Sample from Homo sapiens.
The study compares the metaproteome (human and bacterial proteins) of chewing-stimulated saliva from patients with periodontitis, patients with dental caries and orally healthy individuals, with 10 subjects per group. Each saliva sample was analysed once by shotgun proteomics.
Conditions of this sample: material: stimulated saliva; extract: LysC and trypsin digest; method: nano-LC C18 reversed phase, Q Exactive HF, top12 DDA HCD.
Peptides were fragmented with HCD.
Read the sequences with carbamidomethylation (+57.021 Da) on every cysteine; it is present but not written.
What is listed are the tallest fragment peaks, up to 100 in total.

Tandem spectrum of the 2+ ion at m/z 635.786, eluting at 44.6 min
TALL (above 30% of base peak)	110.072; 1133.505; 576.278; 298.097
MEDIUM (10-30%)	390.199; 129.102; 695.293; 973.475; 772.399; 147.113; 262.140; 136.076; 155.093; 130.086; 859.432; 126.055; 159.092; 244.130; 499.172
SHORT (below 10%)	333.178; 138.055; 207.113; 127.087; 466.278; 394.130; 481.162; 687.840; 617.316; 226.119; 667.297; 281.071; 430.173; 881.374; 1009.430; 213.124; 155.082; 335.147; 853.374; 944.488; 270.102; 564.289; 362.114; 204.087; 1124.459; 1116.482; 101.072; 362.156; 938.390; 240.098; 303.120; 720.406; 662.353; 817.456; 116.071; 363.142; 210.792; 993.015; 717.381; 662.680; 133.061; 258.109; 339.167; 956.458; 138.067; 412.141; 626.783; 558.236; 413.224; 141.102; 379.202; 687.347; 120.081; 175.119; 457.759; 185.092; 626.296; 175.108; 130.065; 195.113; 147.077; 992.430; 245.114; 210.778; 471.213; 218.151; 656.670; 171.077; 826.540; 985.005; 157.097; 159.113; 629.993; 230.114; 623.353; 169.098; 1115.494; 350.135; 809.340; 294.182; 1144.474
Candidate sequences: {"HCNSPVWGADK": "near certain"}
Chemical formula: C54H79N17O17S | Matched intensity: 64% | Backbone bonds with an ion: 9 of 10 | From protein: Core histone macro-H2A.1 (MACROH2A1, O75367) | Protein's organism: Homo sapiens | Measured neutral mass: 1269.557 Da | Order taken from the database: P5-V6
Fragment assignments: H immonium 110.072; y10 1133.505; y5 576.278; b2 298.097; y4 390.199; y1-H2O 129.102; b6 695.293; y9 973.475; y7 772.399; y1 147.113; y2 262.140; y1-NH3 130.086; y8 859.432; W immonium 159.092; y2-H2O 244.130; b4 499.172; y3 333.178; b3-H2O 394.130; b4-H2O 481.162; a6 667.297; internal WGAD 430.173; b7 881.374; b9 1009.430; a7 853.374; a2 270.102; internal CNS 362.114; b10 1124.459; y10-NH3 1116.482; b8 938.390; b3 412.141; p-H2O²⁺ 626.783; internal SP 185.092; internal PVWGAD 626.296; y2-NH3 245.114; internal SP-CO 157.097; y10-H2O 1115.494